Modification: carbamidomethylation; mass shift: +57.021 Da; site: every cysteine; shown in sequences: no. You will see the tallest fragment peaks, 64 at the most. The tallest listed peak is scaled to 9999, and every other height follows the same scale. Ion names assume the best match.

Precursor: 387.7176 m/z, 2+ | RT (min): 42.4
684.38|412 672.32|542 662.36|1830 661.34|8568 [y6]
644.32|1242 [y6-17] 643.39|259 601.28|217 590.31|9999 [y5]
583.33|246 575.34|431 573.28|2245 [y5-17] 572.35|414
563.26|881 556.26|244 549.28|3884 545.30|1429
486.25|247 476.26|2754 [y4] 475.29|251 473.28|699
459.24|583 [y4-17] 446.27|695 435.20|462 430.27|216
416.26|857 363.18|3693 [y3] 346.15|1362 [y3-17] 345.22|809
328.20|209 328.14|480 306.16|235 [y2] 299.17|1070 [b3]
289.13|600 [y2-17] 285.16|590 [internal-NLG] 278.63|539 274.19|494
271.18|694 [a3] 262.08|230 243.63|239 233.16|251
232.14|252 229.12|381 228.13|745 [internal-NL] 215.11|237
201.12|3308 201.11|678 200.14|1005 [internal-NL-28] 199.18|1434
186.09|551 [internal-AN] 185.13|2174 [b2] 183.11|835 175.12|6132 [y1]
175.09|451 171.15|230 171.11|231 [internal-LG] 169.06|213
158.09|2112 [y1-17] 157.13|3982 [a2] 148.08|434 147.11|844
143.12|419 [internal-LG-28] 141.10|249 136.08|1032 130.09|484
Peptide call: LANLGMR
Reliability: 0.99
Other possibilities: none
Calculated mass: 773.4218 Da | Mass error: -1.5 ppm | Bond coverage: 6 of 6 | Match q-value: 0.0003 | Neutral mass: 773.421 Da

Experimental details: Species of origin: Cajanus cajan. Sample conditions: material: leaf. For digestion, trypsin was used. Instrument used: Q Exactive HF.